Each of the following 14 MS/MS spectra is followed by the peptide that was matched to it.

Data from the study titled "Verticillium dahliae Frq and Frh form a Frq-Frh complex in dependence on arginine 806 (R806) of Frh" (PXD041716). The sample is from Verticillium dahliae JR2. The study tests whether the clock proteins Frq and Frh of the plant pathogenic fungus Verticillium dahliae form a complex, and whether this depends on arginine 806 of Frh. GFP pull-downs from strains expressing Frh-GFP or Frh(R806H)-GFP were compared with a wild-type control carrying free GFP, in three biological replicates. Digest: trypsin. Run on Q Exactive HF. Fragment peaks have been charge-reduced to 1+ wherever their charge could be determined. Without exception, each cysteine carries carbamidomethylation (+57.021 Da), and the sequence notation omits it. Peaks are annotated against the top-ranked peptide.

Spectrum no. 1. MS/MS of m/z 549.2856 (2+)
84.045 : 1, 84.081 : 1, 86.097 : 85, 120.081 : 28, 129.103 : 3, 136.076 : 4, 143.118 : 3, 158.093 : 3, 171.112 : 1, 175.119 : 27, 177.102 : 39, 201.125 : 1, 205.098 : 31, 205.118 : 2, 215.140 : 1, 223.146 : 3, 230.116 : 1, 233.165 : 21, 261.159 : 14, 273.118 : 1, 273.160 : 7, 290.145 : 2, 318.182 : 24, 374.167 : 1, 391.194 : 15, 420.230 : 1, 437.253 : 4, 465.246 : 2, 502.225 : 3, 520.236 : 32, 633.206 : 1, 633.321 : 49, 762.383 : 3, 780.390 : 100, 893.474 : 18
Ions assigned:
Imm-E-H2O	84.045
Imm-L/I	86.097
Imm-F	120.081
y1-NH3	158.093
y1	175.119
a2	177.102
b2	205.098
int(FI-CO)	233.165
int(FI)	261.159
y2-NH3	273.118
y2	290.145
b3	318.182
y3-NH3	374.167
y3	391.194
a4	437.253
b4	465.246
y4-H2O	502.225
y4	520.236
y5	633.321
y6-H2O	762.383
y6	780.390
y7	893.474
Candidate: GFIFLETDR (confidence 0.99)

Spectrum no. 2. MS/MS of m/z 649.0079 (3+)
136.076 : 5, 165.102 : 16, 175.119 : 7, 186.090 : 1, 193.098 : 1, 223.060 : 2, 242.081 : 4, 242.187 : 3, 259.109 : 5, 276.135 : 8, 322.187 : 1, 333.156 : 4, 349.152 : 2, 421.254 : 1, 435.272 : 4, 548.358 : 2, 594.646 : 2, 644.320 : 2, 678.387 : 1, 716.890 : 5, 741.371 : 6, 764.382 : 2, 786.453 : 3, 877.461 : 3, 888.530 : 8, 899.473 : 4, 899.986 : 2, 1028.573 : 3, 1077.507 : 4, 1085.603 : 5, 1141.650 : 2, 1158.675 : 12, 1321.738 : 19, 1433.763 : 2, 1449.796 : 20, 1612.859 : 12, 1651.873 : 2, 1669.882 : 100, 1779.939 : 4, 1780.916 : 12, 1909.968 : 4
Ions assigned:
Imm-Y	136.076
y1	175.119
b2-NH3	259.109
b2	276.135
b3	333.156
int(QGY)	349.152
y3	421.254
y6	678.387
y13-NH3++	716.890
y8	888.530
y16++	899.473
y11-NH3	1141.650
y11	1158.675
y12	1321.738
y13	1449.796
y14	1612.859
y15-H2O	1651.873
y15	1669.882
y16-H2O	1779.939
y16-NH3	1780.916
Candidate: FQGYQYGGRPLGLSFVR (confidence 0.99)

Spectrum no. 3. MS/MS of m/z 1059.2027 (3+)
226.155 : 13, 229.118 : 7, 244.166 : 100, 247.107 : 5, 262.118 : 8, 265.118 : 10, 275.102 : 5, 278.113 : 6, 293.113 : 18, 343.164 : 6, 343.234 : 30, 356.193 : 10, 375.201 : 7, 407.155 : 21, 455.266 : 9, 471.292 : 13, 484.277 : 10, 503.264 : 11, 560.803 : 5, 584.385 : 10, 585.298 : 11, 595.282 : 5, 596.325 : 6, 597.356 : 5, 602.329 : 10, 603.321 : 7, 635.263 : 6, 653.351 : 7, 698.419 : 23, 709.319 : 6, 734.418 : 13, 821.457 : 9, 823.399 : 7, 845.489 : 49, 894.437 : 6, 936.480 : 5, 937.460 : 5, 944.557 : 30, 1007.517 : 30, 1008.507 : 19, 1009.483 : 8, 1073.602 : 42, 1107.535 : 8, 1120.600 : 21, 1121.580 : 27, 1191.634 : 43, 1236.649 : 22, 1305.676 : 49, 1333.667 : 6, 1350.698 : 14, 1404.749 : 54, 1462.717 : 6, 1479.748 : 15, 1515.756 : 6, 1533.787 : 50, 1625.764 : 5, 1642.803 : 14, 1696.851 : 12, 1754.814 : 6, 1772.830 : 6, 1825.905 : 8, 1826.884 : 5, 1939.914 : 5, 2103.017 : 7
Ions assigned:
y2-H2O	226.155
int(LD)	229.118
y2	244.166
int(FN)	262.118
int(EY-CO)	265.118
int(EY-H2O)	275.102
int(NY)	278.113
int(EY)	293.113
y3	343.234
int(NLQ)	356.193
int(FNL)	375.201
int(YEN)	407.155
y4	471.292
b5	484.277
int(FNLQ)	503.264
b11++	560.803
y5	584.385
b12++	596.325
b6	597.356
b13++	653.351
y6	698.419
b7	734.418
b8	821.457
y7	845.489
y8	944.557
b10	1007.517
y9	1073.602
b20-H2O++	1107.535
b11	1120.600
b12	1191.634
y10	1236.649
b13	1305.676
y11-NH3	1333.667
y11	1350.698
b14	1404.749
y12-NH3	1462.717
y12	1479.748
b15	1533.787
y13-NH3	1625.764
y13	1642.803
b16	1696.851
y14-NH3	1754.814
b17	1825.905
b18	1939.914
b19	2103.017
Candidate: AILDAIHSGELANVEYENYEVFNLQVPK (confidence 0.99)

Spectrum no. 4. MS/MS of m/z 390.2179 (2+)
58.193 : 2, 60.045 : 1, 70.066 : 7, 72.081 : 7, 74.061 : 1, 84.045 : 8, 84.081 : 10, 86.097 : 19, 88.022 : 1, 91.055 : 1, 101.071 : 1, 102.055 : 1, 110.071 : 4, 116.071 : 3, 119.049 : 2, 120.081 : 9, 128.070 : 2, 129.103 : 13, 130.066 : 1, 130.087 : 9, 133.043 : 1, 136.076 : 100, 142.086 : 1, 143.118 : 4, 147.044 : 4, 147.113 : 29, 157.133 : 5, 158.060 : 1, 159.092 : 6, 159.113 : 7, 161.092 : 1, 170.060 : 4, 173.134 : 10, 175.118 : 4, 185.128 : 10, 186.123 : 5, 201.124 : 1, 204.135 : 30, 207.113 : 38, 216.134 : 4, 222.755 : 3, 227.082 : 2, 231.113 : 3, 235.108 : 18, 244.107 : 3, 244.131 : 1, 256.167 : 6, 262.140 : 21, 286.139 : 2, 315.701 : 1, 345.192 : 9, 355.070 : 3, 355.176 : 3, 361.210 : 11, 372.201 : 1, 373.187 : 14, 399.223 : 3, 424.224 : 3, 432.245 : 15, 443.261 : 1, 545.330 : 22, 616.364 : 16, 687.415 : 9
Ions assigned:
Imm-V	72.081
Imm-K-NH3	84.081
Imm-L/I	86.097
y1-H2O	129.103
y1-NH3	130.087
Imm-Y	136.076
y1	147.113
int(AL-CO)	157.133
int(AL)	185.128
a2	207.113
b2	235.108
y2-H2O	244.131
int(ALA)	256.167
y2	262.140
int(AVD)	286.139
y3	361.210
int(LAVD)	399.223
y4	432.245
y5	545.330
y6	616.364
Candidate: YALAVDK (confidence 0.99)

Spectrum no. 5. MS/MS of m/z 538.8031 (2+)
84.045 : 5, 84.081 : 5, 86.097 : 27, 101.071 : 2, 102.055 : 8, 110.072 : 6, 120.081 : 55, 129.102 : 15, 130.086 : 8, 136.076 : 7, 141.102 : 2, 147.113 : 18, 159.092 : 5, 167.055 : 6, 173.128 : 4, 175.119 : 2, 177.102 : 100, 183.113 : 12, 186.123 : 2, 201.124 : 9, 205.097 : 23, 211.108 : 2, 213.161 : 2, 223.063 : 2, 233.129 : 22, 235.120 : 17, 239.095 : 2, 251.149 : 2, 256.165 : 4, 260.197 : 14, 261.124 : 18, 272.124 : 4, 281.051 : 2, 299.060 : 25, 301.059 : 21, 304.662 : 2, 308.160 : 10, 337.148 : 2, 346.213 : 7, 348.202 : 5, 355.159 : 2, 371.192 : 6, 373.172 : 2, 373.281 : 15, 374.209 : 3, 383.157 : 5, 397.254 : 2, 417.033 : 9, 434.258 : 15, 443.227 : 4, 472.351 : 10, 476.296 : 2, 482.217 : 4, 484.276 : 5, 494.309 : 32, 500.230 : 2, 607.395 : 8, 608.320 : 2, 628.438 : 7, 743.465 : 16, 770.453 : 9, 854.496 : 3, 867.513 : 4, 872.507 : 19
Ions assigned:
Imm-E-H2O	84.045
Imm-K-NH3	84.081
Imm-L/I	86.097
Imm-E	102.055
Imm-F	120.081
y1-H2O	129.102
y1-NH3	130.086
y1	147.113
a2	177.102
b2	205.097
int(VL)	213.161
int(GVV)	256.165
y2	260.197
int(DGV)	272.124
int(DGVV)	371.192
y3	373.281
y4	472.351
y6	628.438
y7	743.465
y8-H2O	854.496
y8	872.507
Candidate: GFEDGVVLLK (confidence 0.99)

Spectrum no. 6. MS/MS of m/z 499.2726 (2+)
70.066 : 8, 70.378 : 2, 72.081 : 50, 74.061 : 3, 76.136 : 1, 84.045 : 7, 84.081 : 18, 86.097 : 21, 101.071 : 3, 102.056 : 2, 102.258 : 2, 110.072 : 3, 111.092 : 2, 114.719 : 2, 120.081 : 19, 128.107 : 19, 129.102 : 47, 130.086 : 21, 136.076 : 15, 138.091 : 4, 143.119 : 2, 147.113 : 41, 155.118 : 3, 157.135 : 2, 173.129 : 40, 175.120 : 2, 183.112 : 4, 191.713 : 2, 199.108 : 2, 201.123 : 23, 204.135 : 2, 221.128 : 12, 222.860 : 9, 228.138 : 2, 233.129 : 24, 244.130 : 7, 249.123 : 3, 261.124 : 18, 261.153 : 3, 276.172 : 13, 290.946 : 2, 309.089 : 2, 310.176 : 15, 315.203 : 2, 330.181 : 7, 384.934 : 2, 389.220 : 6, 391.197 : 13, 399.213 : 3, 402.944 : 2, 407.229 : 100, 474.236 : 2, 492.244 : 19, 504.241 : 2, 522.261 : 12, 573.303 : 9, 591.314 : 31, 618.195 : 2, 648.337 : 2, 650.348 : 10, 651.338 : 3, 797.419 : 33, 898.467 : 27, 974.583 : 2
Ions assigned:
Imm-P	70.066
Imm-V	72.081
Imm-T	74.061
Imm-K-NH3	84.081
Imm-F	120.081
y1-H2O	129.102
y1-NH3	130.086
Imm-Y	136.076
y1	147.113
a2	173.129
b2-H2O	183.112
b2	201.123
int(TF-CO)	221.128
int(PY-CO)	233.129
int(KD)	244.130
int(TF)	249.123
int(PY)	261.124
int(FK)	276.172
y2	310.176
b3-H2O	330.181
y3-H2O	389.220
int(FKD)	391.197
y6++	399.213
y3	407.229
int(TFKD)	492.244
y4-H2O	504.241
y4	522.261
b5-H2O	573.303
b5	591.314
y5	650.348
y6	797.419
y7	898.467
Candidate: VTFKDPYK (confidence 0.99)

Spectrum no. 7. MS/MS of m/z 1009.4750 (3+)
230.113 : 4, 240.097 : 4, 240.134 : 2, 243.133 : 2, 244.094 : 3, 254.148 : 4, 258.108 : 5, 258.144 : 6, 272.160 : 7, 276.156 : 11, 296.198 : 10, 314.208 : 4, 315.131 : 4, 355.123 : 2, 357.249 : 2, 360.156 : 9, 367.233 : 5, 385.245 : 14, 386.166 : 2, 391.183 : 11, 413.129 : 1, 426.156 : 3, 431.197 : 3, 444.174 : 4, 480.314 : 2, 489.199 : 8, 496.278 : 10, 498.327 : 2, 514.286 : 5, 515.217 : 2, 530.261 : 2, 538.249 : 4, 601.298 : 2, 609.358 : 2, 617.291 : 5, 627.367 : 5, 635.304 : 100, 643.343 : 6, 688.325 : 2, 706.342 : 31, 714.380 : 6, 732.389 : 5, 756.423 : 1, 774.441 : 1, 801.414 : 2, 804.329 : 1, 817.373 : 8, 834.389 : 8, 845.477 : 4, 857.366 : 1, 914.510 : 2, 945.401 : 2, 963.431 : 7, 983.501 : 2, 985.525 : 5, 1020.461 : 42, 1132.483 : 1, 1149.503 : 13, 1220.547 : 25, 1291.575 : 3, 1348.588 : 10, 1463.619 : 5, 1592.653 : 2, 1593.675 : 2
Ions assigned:
int(TQ)	230.113
int(QE-H2O)	240.097
int(LE)	243.133
int(DGA)	244.094
int(SLA-H2O)	254.148
int(QE)	258.108
y2-H2O	258.144
int(SLA)	272.160
y2	276.156
b3-H2O	296.198
b3	314.208
int(GEQ)	315.131
a4	357.249
int(PFD)	360.156
b4-H2O	367.233
b4	385.245
int(GEQA)	386.166
y3	391.183
int(EGEQ)	444.174
b5-H2O	480.314
int(PFDE)	489.199
b5	498.327
y4	538.249
b6-H2O	609.358
y5-H2O	617.291
b6	627.367
y5	635.304
y6-H2O	688.325
y6	706.342
b7-H2O	756.423
b7	774.441
y7-NH3	817.373
y7	834.389
b8	845.477
b9-H2O	914.510
y8	963.431
b10-H2O	985.525
y9	1020.461
y10-NH3	1132.483
y10	1149.503
y11	1220.547
y12	1291.575
y13	1348.588
y14	1463.619
y15	1592.653
Candidate: LSLALEFASATTTQEDGAAEGEQAPFDEK (confidence 0.99)

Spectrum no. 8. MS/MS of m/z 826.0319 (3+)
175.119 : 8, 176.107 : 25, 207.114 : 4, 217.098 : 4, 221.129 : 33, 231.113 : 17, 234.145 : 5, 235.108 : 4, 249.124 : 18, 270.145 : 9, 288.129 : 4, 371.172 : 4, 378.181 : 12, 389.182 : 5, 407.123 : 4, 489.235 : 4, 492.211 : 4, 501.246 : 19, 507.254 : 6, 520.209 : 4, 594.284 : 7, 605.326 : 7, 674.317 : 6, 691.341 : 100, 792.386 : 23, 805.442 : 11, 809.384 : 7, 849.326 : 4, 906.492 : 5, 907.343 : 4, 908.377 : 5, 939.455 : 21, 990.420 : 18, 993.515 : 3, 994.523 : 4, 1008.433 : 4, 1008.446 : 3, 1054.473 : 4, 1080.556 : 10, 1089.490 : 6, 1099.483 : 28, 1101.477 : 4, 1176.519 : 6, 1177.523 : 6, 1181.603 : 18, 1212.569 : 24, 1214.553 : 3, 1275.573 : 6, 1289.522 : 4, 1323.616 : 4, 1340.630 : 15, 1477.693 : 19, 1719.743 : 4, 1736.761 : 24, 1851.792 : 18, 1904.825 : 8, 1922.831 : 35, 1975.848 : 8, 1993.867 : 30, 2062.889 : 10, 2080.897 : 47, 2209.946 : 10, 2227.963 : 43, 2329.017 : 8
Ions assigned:
y1	175.119
int(FS-CO)	207.114
int(FS-H2O)	217.098
a2	221.129
b2-H2O	231.113
int(FS)	235.108
b2	249.124
b3-H2O	378.181
y5	507.254
y6	594.284
y7-NH3	674.317
y7	691.341
y8	792.386
y9	939.455
y10	1099.483
y11	1212.569
y12	1340.630
y13	1477.693
y16-NH3	1719.743
y16	1736.761
y17	1851.792
y18-H2O	1904.825
y18	1922.831
y19-H2O	1975.848
y19	1993.867
y20-H2O	2062.889
y20	2080.897
y21-H2O	2209.946
y21	2227.963
y22	2329.017
Candidate: FTFSAADSGDHQLCFTPSSTSGR (confidence 0.99)

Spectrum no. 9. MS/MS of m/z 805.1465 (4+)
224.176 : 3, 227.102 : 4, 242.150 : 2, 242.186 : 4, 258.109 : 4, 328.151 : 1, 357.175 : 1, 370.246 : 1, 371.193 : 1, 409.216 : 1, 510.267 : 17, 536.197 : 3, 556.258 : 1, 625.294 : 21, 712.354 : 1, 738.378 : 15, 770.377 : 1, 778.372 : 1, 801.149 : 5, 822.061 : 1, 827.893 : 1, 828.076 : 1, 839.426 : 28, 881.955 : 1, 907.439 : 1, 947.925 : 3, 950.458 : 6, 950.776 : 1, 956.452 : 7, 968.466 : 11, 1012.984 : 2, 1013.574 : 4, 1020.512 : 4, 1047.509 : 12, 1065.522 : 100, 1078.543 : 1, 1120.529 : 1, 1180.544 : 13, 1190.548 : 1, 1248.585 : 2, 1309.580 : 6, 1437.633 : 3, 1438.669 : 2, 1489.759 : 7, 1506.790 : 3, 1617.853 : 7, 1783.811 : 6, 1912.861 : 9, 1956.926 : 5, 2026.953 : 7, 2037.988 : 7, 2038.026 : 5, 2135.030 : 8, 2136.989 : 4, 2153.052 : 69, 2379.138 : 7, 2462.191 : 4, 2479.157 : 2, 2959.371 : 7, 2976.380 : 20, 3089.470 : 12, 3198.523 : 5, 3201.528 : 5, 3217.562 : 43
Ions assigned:
b2-H2O	224.176
int(PE)	227.102
int(IQ)	242.150
b2	242.186
int(QE)	258.109
int(PET)	328.151
int(QEV)	357.175
b3	370.246
int(IQE)	371.193
y3	409.216
y4	510.267
int(PETID)	556.258
y5	625.294
y6	738.378
y7	839.426
b15-H2O++	881.955
y8-H2O	950.458
y8	968.466
b9	1013.574
y9-H2O	1047.509
y9	1065.522
y10	1180.544
y11	1309.580
b13	1489.759
b14	1617.853
b18	2038.026
b19-H2O	2135.030
b19	2153.052
b21	2379.138
y26-NH3	2959.371
y26	2976.380
y27	3089.470
precursor	3217.562
Candidate: KIQEVTGTRPYTDKYGAEDPETIDTAYR (confidence 0.99)

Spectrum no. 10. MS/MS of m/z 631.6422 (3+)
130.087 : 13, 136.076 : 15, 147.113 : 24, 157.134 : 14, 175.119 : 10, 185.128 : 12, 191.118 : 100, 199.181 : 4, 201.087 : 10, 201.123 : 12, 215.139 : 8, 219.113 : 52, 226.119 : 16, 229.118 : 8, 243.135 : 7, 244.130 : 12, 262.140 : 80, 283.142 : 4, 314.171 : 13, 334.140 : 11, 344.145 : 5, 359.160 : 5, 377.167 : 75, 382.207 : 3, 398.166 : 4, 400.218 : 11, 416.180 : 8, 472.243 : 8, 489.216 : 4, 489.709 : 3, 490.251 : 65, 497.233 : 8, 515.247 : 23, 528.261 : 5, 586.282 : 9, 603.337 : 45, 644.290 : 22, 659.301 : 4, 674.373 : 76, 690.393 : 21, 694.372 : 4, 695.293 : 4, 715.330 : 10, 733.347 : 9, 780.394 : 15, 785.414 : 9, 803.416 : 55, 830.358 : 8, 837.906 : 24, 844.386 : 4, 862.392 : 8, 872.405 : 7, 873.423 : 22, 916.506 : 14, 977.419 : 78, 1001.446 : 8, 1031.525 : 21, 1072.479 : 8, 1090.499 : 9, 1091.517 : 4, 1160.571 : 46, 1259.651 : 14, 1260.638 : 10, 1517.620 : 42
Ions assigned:
y1-NH3	130.087
y1	147.113
int(AL-CO)	157.134
int(AL)	185.128
a2	191.118
int(EA)	201.087
int(VE-CO)	201.123
int(IE-CO)	215.139
b2	219.113
int(VE)	229.118
int(IE)	243.135
y2-H2O	244.130
y2	262.140
int(IEA)	314.171
b3	334.140
int(VED)	344.145
y3-H2O	359.160
y3	377.167
int(GDKV)	400.218
int(DGDK)	416.180
y4-H2O	472.243
b9++	489.216
y4	490.251
y5	603.337
y6	674.373
y12++	694.372
b7	733.347
y14++	780.394
y7-H2O	785.414
y7	803.416
y15++	837.906
b8-H2O	844.386
b8	862.392
y16++	873.423
y8	916.506
b9	977.419
y9	1031.525
b10	1090.499
y10	1160.571
y11	1259.651
Candidate: FADGDKVEDIEALIDDK (confidence 0.99)

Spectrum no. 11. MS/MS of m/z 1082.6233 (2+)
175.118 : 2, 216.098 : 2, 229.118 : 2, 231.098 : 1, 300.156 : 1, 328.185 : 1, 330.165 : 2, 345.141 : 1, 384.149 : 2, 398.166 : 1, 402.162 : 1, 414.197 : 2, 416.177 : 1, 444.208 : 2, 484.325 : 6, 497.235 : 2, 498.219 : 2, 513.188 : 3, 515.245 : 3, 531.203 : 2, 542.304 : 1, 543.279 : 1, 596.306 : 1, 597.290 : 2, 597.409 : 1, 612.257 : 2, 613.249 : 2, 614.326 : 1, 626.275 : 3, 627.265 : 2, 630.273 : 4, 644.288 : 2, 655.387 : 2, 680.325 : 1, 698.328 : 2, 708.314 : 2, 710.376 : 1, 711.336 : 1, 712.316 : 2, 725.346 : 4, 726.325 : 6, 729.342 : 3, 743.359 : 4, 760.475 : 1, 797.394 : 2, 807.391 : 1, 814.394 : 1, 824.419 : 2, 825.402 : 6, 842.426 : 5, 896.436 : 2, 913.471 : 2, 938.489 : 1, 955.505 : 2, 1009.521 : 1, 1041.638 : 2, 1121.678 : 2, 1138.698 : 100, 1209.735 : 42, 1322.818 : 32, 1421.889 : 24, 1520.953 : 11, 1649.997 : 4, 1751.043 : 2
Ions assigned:
y1	175.118
int(NT)	216.098
b2	229.118
int(TE)	231.098
b3	300.156
int(EVV)	328.185
int(TEV)	330.165
int(NTE)	345.141
int(DANT)	402.162
b4	414.197
int(ANTE)	416.177
int(NTEV)	444.208
y4	484.325
b5-H2O	497.235
b5-NH3	498.219
b5	515.245
y5	597.409
b6-H2O	626.275
b6-NH3	627.265
b6	644.288
b7-H2O	725.346
b7-NH3	726.325
b7	743.359
y6	760.475
b8-H2O	824.419
b8-NH3	825.402
b8	842.426
b9-NH3	938.489
b9	955.505
b10-NH3	1009.521
y9	1041.638
y10-NH3	1121.678
y10	1138.698
y11	1209.735
y12	1322.818
y13	1421.889
y14	1520.953
y15	1649.997
y16	1751.043
Candidate: LDANTEVVIAPPALYLPLVR (confidence 0.99)

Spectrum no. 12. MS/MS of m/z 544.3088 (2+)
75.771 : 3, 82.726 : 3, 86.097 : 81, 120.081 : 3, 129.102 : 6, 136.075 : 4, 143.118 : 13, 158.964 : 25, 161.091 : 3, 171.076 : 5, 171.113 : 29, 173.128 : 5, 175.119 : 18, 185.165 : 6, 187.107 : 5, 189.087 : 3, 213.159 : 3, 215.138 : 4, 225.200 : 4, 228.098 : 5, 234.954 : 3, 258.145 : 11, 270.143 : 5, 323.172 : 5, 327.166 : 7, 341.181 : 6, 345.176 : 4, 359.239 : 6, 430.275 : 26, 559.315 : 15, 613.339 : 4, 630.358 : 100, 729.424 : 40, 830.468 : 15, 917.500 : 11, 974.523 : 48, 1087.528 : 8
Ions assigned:
Imm-L/I	86.097
a2	143.118
int(ST-CO)	161.091
int(ST-H2O)	171.076
b2	171.113
y1	175.119
int(ST)	189.087
b3	258.145
b4-H2O	341.181
int(GSTV)	345.176
y3	359.239
y4	430.275
y5	559.315
y6	630.358
y7	729.424
y8	830.468
y9	917.500
y10	974.523
Candidate: IGSTVAEAAIR (confidence 0.99)

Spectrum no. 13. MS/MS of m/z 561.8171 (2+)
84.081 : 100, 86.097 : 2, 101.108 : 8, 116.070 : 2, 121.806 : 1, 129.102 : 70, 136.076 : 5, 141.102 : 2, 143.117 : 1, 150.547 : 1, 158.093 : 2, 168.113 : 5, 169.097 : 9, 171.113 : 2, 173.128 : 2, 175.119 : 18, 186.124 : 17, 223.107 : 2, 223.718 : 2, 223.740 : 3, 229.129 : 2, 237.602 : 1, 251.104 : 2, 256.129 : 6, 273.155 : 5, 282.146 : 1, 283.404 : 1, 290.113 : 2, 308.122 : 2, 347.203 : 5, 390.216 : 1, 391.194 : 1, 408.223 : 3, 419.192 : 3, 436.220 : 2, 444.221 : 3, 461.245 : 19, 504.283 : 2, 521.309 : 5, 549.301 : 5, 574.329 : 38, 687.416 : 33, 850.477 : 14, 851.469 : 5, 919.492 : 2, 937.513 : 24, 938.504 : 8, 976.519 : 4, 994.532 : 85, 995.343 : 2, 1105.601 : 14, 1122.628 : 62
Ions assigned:
Imm-K-NH3	84.081
Imm-L/I	86.097
a1	101.108
Imm-Y	136.076
y1-NH3	158.093
b2-H2O	168.113
b2-NH3	169.097
y1	175.119
b2	186.124
int(SY-CO)	223.107
y2-NH3	229.129
int(SY)	251.104
b3-NH3	256.129
b3	273.155
int(GSY-H2O)	290.113
int(GSY)	308.122
y3	347.203
a4	408.223
b4-NH3	419.192
b4	436.220
y4-NH3	444.221
y4	461.245
int(YLIN)	504.283
a5	521.309
b5	549.301
y5	574.329
y6	687.416
y7	850.477
y8-H2O	919.492
y8	937.513
y9-H2O	976.519
y9	994.532
precursor	1122.628
Candidate: KGSYLINTAR (confidence 0.99)

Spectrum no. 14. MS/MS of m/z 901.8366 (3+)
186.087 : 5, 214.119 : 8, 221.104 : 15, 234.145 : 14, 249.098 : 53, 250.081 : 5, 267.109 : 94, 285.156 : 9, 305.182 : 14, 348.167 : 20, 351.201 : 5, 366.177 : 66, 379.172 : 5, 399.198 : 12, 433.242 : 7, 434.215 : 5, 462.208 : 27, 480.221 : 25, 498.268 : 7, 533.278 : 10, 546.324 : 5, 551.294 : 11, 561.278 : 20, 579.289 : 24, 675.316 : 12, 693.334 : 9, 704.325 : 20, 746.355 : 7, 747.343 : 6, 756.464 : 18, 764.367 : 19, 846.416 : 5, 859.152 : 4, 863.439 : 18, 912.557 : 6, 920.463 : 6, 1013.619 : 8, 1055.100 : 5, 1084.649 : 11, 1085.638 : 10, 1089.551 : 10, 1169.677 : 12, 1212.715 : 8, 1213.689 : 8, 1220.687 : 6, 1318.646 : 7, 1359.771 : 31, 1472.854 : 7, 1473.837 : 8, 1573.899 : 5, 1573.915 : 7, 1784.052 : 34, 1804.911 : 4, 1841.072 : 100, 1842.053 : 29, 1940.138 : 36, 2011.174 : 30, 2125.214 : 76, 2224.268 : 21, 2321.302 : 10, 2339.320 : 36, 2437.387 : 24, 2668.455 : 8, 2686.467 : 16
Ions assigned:
int(NA)	186.087
int(VN)	214.119
y2	234.145
b2-H2O	249.098
b2	267.109
int(VNA)	285.156
y3	305.182
b3-H2O	348.167
b3	366.177
int(NVNA)	399.198
y4	433.242
b4-H2O	462.208
b4	480.221
y5	546.324
a5	551.294
b5-H2O	561.278
b5	579.289
b6-H2O	675.316
b6	693.334
b7-H2O	746.355
b7-NH3	747.343
y7	756.464
b7	764.367
b8-NH3	846.416
b8	863.439
y8	912.557
b9	920.463
y9	1013.619
y10	1084.649
y22++	1169.677
y11	1212.715
y12	1359.771
y13	1472.854
y14	1573.899
y16	1784.052
y17	1841.072
y18	1940.138
y19	2011.174
y20	2125.214
y21	2224.268
y22-NH3	2321.302
y23	2437.387
Candidate: EHVNVNAVGPLTLFQATRPLLQASK (confidence 0.99)